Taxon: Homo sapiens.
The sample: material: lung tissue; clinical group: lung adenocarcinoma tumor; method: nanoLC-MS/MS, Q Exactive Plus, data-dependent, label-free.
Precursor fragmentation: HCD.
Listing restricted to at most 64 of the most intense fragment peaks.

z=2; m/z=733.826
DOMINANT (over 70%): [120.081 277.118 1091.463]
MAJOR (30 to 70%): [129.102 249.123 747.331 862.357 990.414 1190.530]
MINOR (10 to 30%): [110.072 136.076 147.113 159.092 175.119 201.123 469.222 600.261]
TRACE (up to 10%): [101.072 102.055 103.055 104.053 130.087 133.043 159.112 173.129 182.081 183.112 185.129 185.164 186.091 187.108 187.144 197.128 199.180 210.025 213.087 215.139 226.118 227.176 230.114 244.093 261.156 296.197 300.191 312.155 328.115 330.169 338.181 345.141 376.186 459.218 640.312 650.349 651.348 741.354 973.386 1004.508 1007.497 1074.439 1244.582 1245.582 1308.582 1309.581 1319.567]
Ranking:
1) FEVTQDFMMYR (99%)
Modifications: none
Formula: C66H95N15O19S2
Share of listed intensity explained: 72%
Protein: Pro-cathepsin H (CTSH, P09668)
Residues the ladder does not order: none
Labelled peaks: 120.081 is immonium F, 277.118 is b2, 1091.463 is y8, 249.123 is a2, 1190.530 is y9, 862.357 is y6, 990.414 is y7, 747.331 is y5, 136.076 is immonium Y, 175.119 is y1, 201.123 is VT internal, 600.261 is y4, 469.222 is y3, 973.386 is y7-NH3, 102.055 is immonium E, 376.186 is b3, 1319.567 is y10, 101.072 is immonium Q, 173.129 is VT-CO internal, 338.181 is y2, 230.114 is TQ internal, 244.093 is QD internal, 183.112 is VT-H2O internal, 345.141 is TQD internal, 104.053 is immonium M, 1074.439 is y8-NH3